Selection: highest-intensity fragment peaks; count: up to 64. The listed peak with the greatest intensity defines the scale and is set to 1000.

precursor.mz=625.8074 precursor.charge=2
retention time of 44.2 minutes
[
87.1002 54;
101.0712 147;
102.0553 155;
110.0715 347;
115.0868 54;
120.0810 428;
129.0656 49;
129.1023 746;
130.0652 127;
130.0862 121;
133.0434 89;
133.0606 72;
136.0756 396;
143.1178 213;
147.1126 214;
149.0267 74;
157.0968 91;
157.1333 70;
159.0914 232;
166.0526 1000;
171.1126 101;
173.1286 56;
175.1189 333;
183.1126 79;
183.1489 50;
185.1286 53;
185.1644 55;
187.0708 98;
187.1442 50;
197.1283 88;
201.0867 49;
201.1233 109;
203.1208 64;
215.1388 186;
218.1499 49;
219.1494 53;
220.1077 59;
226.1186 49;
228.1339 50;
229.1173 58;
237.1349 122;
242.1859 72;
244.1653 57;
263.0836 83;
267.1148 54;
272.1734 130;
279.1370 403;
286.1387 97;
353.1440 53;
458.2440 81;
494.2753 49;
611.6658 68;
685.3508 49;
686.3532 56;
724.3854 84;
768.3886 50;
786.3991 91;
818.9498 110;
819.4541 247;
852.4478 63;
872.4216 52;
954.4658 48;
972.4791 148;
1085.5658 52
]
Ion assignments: {"y1 +M[+15.9949]": 166.0526, "y2 +L": 279.1370, "b2 +LK": 242.1859, "b7": 685.3508, "b8 +T": 786.3991, "b9 +W": 972.4791, "b10 +L": 1085.5658, "y2-64": 215.1388, "b8-18": 768.3886, "b9-18": 954.4658, "E immonium": 102.0553, "W immonium": 159.0914}
Possible peptides:
- LKGEGEATWLM[+15.9949] 0.99
Error: -0.8 ppm; Share of listed intensity explained: 29%; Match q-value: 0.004; Observed mass: 1249.600 Da; Peptide ends: one end was not made by the enzyme

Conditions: The sample comes from Moorella thermoacetica ATCC 39073. Sample details: strain: ATCC 39073; material: spores; treatment: sporulation at 55 °C; medium: meat liver agar; extract: total spore protein extract. Proteins were subjected to digestion with trypsin. Spectra were recorded on Exactive Plus using HCD fragmentation.